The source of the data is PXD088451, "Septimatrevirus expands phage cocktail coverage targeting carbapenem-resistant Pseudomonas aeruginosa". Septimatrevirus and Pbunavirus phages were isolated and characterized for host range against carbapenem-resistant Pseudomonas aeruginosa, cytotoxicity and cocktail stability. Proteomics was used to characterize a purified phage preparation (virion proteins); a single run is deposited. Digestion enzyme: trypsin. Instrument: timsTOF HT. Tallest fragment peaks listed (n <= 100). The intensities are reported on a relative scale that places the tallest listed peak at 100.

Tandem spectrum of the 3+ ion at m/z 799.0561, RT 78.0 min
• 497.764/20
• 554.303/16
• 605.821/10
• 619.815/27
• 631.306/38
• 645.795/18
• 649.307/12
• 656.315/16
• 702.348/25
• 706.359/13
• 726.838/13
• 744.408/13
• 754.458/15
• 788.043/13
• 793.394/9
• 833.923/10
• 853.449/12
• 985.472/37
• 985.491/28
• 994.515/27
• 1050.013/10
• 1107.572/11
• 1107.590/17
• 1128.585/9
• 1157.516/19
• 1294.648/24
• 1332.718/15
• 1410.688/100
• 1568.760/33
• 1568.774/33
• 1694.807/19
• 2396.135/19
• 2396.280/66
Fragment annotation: y6 (631.306) | y7 (702.348) | y9 (985.472) | y11 (1157.516) | b6 (656.315) | b10 (994.515) | b10++ (497.764) | b11 (1107.590) | b11++ (554.303) | b12++ (619.815) | b14 (1410.688) | parent-NH3+++ (793.394)
Peptide call: INGYHAPLGAIMGDWPAPDNSAK
Confidence: 90%
Mods: none; Chemical formula: C107H159N29O32S; Monoisotopic mass: 2394.1427 Da; Precursor error: +1.6 ppm; Explained intensity: 47%; Cleavages seen: 7 of 22; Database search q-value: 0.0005; Observed mass: 2394.146 Da; Order not shown by the fragments: I1-A6, P7-A10, G13-D14, W15-P16, P18-K23